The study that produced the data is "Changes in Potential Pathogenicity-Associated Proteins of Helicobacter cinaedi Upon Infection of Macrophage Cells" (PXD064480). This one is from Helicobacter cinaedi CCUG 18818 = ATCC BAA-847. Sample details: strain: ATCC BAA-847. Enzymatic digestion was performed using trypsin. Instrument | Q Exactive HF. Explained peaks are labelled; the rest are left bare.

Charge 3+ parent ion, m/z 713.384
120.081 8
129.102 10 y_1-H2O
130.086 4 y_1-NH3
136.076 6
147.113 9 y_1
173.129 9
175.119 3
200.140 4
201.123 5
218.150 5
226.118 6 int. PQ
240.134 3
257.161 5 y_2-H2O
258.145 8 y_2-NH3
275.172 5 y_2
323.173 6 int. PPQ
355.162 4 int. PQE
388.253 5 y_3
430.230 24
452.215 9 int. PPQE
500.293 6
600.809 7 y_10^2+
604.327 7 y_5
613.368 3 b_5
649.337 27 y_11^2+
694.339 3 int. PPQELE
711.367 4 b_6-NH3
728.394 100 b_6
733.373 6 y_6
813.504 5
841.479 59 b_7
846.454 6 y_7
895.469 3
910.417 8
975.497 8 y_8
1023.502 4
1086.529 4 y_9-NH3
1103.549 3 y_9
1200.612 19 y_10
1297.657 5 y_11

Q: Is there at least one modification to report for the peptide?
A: No, there is none to report.

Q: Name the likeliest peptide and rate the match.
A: RITELDLPPQELESEIQK
Confidence in the match: 99%
Runners-up: none found